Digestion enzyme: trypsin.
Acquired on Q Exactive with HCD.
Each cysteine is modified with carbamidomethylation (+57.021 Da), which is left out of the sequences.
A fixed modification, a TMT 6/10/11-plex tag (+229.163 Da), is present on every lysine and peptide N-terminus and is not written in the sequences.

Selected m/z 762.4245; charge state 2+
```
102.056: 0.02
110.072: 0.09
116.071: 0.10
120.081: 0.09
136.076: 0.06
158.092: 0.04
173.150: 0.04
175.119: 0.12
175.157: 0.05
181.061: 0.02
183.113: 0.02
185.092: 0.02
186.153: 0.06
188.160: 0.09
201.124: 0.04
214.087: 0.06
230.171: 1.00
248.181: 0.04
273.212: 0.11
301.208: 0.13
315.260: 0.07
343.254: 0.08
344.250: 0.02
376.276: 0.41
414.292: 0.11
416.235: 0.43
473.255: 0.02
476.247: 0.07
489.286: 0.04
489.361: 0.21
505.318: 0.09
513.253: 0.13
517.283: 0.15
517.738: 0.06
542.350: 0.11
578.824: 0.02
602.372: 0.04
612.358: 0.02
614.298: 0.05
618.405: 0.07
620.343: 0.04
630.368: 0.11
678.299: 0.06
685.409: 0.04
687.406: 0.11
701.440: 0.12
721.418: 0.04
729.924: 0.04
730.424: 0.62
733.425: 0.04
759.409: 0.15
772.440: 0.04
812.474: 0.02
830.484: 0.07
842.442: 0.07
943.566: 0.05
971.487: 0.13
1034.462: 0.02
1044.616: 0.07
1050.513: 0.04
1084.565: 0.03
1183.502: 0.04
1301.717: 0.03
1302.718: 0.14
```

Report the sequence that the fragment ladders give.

The precursor, m/z 762.4245 with charge state 2+, has neutral mass 1522.834 Da.

y ions in order from the C-terminus, measured from water plus a proton (19.018):
y1 376.276: +357.258 = K(+229.16)
y2 489.361: +113.085 = L/I
y3 618.405: +129.044 = E
Beyond the last y ion, up to the whole peptide (MH+): 905.44 = residues not identified by this step

b series read N-terminus first; origin at a proton (1.007):
b1 301.208: +300.201 = A with the terminal +229.16
b2 416.235: +115.027 = D
b3 517.283: +101.048 = T
b4 630.368: +113.085 = L/I
b5 759.409: +129.041 = E

Joining the ladders at b 759.409 and y 618.405: 147.03 = M(+15.99)

matched_peptide = ADTLEM[Oxidation]ELK; calculated_mass = 1522.832 Da. The steps do not tell L from I, so the letters chosen there are not shown by the ladders.

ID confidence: secure
Explained peaks:
102.056	imm(E)
230.171	cleaved tag
273.212	a1
301.208	b1
376.276	y1
416.235	b2
489.286	a3
489.361	y2
517.283	b3
602.372	a4
612.358	b4-H2O
618.405	y3
630.368	b4
701.440	y4-CH4SO
730.424	p-CH4SO 2+
759.409	b5
830.484	y5-CH4SO
842.442	b6-CH4SO
943.566	y6-CH4SO
971.487	b7-CH4SO
1044.616	y7-CH4SO